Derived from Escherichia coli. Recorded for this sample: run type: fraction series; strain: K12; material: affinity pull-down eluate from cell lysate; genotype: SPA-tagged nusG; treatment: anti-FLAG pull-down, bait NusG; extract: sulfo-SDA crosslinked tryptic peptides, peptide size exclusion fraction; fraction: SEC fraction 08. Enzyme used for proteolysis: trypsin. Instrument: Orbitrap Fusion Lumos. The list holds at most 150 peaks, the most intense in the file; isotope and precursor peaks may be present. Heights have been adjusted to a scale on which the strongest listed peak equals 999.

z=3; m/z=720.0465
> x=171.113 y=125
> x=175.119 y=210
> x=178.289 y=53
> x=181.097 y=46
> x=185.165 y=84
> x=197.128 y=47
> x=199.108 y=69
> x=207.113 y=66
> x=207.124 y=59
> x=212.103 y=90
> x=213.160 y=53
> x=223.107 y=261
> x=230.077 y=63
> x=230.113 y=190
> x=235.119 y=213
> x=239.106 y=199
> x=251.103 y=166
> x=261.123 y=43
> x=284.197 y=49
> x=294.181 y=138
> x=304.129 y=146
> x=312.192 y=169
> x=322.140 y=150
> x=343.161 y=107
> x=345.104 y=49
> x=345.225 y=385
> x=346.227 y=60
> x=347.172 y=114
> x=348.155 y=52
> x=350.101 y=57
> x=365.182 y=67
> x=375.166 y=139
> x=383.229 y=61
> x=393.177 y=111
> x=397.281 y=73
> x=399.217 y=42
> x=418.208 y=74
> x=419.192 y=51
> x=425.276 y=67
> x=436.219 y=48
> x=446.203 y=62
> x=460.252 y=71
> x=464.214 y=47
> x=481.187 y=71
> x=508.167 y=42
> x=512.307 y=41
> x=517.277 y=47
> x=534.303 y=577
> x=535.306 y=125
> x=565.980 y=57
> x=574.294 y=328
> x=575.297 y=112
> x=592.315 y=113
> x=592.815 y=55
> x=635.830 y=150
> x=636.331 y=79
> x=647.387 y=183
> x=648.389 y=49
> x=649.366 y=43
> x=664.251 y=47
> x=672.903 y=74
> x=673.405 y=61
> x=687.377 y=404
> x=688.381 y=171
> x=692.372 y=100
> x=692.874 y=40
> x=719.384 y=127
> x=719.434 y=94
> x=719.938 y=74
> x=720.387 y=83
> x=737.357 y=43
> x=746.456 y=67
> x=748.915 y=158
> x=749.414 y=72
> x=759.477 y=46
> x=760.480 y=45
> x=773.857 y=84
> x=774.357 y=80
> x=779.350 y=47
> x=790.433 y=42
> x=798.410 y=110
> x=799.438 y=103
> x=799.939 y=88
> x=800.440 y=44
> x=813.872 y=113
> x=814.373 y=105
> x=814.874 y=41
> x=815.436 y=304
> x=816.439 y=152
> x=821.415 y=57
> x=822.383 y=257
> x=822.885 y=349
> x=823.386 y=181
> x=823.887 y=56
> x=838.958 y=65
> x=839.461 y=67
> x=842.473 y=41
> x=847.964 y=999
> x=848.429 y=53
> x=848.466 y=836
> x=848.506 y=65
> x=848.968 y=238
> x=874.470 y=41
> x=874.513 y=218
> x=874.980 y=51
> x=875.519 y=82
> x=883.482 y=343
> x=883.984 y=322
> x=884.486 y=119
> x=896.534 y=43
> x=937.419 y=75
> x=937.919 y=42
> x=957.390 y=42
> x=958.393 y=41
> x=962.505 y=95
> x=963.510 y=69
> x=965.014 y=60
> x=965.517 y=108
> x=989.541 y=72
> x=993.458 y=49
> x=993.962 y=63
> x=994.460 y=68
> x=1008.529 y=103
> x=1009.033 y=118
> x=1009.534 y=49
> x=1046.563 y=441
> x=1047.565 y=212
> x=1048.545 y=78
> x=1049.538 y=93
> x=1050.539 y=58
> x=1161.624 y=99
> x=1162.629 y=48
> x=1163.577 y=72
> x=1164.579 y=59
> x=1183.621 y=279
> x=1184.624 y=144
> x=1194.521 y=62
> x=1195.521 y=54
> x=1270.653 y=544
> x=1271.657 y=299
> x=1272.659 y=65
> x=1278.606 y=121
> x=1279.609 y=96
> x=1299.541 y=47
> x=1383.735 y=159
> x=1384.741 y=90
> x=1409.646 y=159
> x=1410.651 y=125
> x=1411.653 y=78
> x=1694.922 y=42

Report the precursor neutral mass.
2157.118 Da, where the mass equals 3 times (m/z − 1.00728).

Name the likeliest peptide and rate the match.
AASYAPTLISHGDQVLPYVR (0.99)

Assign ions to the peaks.
int. PT-CO: 171.113
y1: 175.119
int. PT-H2O: 181.097
int. VL-CO: 185.165
int. PT: 199.108
b3-H2O: 212.103
int. VL: 213.160
int. SY-CO: 223.107
b3: 230.113
int. SY: 251.103
int. PY: 261.123
int. PTL-H2O: 294.181
int. ASY-H2O: 304.129
int. PTL: 312.192
int. ASY: 322.140
int. DQV: 343.161
a4: 365.182
b4-H2O: 375.166
int. APTL: 383.229
b4: 393.177
int. SYAP: 419.192
int. PTLI: 425.276
a5: 436.219
b5-H2O: 446.203
b5: 464.214
int. PTLIS: 512.307
y4-NH3: 517.277
y4: 534.303
y4 13C: 535.306
y10++: 592.315
y10++ 13C: 592.815
y11++: 635.830
y11++ 13C: 636.331
y5: 647.387
y5 13C: 648.389
int. PTLISH: 649.366
y12++: 692.372
y12++ 13C: 692.874
y6: 746.456
y13++: 748.915
y13++ 13C: 749.414
y14-H2O++: 790.433
y14++: 799.438
y14++ 13C: 799.939
y14++ 13C2: 800.440
y15-H2O++: 838.958
y15-H2O++ 13C: 839.461
y15++: 847.964
y15++ 13C: 848.466
y15++ 13C2: 848.968
y16-H2O++: 874.470
y7: 874.513
y7 13C: 875.519
y16++: 883.482
y16++ 13C: 883.984
y16++ 13C2: 884.486
y17++: 965.014
y17++ 13C: 965.517
y8: 989.541
y18++: 1008.529
y18++ 13C: 1009.033
y18++ 13C2: 1009.534
y9: 1046.563
y9 13C: 1047.565
y10: 1183.621
y10 13C: 1184.624
y11: 1270.653
y11 13C: 1271.657
y11 13C2: 1272.659
y12: 1383.735
y12 13C: 1384.741
y15: 1694.922

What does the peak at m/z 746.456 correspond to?
The ion at m/z 746.456 is y6, corresponding to the last 6 residues (VLPYVR), charge 1+.